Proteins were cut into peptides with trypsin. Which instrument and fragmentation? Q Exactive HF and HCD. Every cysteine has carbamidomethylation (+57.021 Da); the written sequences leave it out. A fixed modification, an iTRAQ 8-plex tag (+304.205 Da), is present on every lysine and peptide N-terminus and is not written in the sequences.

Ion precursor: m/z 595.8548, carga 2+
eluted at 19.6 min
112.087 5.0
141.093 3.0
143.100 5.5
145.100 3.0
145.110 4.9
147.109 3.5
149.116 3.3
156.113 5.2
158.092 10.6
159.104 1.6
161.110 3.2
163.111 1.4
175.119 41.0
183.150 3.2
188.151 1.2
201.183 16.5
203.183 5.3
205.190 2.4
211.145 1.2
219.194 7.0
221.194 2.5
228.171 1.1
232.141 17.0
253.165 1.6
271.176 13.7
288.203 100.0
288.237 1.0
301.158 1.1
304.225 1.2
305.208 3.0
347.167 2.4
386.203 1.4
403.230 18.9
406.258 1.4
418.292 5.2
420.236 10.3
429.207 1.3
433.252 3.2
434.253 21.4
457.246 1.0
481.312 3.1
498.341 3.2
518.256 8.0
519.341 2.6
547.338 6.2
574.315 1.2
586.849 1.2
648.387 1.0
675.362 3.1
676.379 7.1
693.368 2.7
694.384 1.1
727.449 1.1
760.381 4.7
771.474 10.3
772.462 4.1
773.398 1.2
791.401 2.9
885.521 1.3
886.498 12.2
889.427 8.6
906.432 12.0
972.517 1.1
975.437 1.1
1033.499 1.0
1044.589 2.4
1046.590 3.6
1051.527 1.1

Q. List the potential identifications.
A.
- DATTPILR (95%)

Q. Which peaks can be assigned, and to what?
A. 288.20 is y2 | 175.12 is y1 | 271.18 is y2-NH3 | 158.09 is y1-NH3 | 771.47 is y7 | 420.24 is b1 | 112.09 is Imm-R-NH3 | 498.34 is y4 | 183.15 is internal-PI-CO | 675.36 is b4-H2O | 481.31 is y4-NH3 | 693.37 is b4 | 211.15 is internal-PI | 574.32 is b3-H2O | 586.85 is precursor-H2O++

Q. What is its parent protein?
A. Phosphate-binding protein PstS homolog (MAE_32380, B0JLN6), residues 236 to 243.

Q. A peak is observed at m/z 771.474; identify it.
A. m/z 771.474 = y7; the last 7 residues (ATTPILR), charge 1+.

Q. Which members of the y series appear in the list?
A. y1, y2, y4 and y7.

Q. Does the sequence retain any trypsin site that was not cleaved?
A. The peptide contains none.